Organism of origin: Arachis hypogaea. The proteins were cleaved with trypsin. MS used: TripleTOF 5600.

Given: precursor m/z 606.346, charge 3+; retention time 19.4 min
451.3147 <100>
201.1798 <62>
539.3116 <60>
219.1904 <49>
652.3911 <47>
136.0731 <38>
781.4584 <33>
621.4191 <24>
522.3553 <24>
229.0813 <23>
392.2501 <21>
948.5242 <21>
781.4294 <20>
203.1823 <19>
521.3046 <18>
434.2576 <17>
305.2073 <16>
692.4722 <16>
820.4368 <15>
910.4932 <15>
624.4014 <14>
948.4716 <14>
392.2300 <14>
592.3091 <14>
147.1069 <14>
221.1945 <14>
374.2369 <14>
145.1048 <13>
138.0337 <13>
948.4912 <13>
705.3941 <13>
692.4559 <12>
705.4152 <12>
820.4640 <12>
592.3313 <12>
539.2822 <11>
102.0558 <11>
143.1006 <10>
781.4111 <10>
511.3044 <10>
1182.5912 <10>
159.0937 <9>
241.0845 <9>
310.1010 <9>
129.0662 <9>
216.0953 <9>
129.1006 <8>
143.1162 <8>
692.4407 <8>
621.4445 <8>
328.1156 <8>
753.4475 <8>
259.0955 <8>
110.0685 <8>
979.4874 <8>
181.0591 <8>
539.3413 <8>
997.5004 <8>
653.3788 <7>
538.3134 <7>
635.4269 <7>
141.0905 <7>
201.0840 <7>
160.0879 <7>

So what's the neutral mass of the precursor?
1816.016 Da, where the mass equals 3 times (m/z − 1.00728).

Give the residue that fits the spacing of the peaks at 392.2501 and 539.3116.
The match is phenylalanine (F): gap 147.0615, residue mass 147.0684.

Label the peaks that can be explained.
mz,ion
451.3147,y1 +K(+304.21)
621.4191,y3 +GI
692.4559,y4 +A
392.2501,b1 +(+304.21)-S
539.3116,b2 +F
652.3911,b3 +I
781.4294,b4 +E
910.4932,b5 +E
997.5004,b6 +S
521.3046,b2-H2O
979.4874,b6-H2O
511.3044,a2
624.4014,a3
102.0558,Imm-E

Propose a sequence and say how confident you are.
(+304.21)-SFIEESQAGIK(+304.21)
Estimated probability: 99%
Alternatives: n/a

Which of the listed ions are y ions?
y1, y3 and y4.